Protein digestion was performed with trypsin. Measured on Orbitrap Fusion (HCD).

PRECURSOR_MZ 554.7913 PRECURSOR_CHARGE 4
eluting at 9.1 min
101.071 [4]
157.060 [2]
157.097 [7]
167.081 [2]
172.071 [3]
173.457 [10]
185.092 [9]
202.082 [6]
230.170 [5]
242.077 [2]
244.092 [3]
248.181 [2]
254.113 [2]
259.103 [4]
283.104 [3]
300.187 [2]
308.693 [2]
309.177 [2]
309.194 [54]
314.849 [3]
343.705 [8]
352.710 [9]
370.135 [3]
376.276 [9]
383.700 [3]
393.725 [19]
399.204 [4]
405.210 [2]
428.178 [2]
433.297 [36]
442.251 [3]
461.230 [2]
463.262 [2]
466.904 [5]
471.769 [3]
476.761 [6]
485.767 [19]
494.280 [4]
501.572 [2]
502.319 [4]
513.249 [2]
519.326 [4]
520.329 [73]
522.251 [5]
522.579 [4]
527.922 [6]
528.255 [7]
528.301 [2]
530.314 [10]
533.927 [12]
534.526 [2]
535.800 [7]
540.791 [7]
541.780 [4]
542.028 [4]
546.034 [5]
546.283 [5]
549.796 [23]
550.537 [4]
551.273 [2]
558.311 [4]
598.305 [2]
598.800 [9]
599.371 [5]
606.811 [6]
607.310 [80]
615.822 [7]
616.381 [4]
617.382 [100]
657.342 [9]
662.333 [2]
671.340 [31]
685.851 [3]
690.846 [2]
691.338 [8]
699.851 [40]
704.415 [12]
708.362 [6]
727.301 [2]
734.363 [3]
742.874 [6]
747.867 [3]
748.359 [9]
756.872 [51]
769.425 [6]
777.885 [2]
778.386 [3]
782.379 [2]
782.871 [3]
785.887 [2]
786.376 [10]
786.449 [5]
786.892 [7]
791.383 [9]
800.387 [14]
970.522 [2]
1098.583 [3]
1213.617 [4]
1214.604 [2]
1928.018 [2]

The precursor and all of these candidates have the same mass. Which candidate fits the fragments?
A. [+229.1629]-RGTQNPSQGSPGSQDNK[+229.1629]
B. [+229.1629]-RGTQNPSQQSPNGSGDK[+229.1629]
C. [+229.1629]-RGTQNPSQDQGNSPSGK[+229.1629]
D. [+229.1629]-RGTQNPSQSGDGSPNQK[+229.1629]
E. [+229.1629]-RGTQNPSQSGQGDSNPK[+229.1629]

C, sequence [+229.1629]-RGTQNPSQDQGNSPSGK[+229.1629].

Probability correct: 99%
Fragment ions: 617.382 y4; 607.310 b9^2+; 520.329 y3; 309.194 y4^2+; 756.872 b12^2+; 699.851 b11^2+; 433.297 y2; 671.340 b10^2+; 549.796 b8^2+; 485.767 b7^2+; 393.725 b5^2+; 800.387 b13^2+; 704.415 y5; 791.383 b13-18^2+; 352.710 y5^2+; 598.800 b9-17^2+; 185.092 internal PS; 376.276 y1; 748.359 b12-17^2+; 691.338 b11-17^2+; 343.705 y5-18^2+; 157.097 internal PS-28; 540.791 b8-18^2+; 476.761 b7-18^2+; 202.082 internal NS; 786.449 b5; 599.371 y4-18; 230.170 tag ion; 1213.617 b9; 502.319 y3-18; 101.071 Q immonium; 259.103 internal GNS; 550.537 p-17^4+; 747.867 b12-18^2+; 442.251 b6^2+; 244.092 internal QD; 1098.583 b8; 172.071 internal GN; 551.273 y9-17^2+; 598.305 b9-18^2+; 167.081 internal PS-18; 690.846 b11-18^2+; 662.333 b10-18^2+; 300.187 y4-18^2+; 428.178 internal PSQD; 970.522 b7